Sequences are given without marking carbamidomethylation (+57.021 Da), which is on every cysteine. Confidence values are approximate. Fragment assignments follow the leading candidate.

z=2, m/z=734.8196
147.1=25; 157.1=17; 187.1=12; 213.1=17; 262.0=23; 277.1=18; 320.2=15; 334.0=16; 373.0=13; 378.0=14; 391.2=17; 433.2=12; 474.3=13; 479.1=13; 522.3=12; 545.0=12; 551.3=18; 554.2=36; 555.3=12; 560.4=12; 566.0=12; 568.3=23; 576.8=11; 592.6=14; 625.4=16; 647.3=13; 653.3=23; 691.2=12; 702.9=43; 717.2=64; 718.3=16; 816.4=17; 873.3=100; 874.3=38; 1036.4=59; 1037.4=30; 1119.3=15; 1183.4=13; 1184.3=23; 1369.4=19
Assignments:
- y1 +K, 147.1
- y2 +D, 262.0
- y3 +E, 391.2
- y4 +Y, 554.2
- y5 +Y, 717.2
- y6 +V, 816.4
- y7 +G, 873.3
- y8 +Y, 1036.4
- y9 +M(+15.99), 1183.4
- y9^2+, 592.6
- y11 +GE, 1369.4
- b2 +VG, 157.1
- b4 +EM(+15.99), 433.2
- b6 +YG, 653.3
- y3-18, 373.0
- a5, 568.3
- y4 iso1, 555.3
- y5 iso1, 718.3
- y7 iso1, 874.3
- y8 iso1, 1037.4
Peptide candidates:
#1 VGEM(+15.99)YGVYYEDK, very strong
Modified residues: oxidation on M4 | Molecular formula: C66H93N13O23S | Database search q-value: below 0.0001 | Taxon: Filifactor alocis | Order not shown by the fragments: none

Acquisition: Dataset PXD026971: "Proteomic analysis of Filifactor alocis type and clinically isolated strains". Origin (species): Filifactor alocis. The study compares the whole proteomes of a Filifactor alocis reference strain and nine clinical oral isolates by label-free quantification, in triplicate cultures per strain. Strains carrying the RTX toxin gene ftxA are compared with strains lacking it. Recorded for this sample: material: cells; medium: fastidious anaerobe agar; time: 3 days; extract: tryptic digest (PreOmics iST). Protease: trypsin. Acquisition: HCD on Orbitrap Fusion. MS2 resolution: low (0.5 m/z tolerance).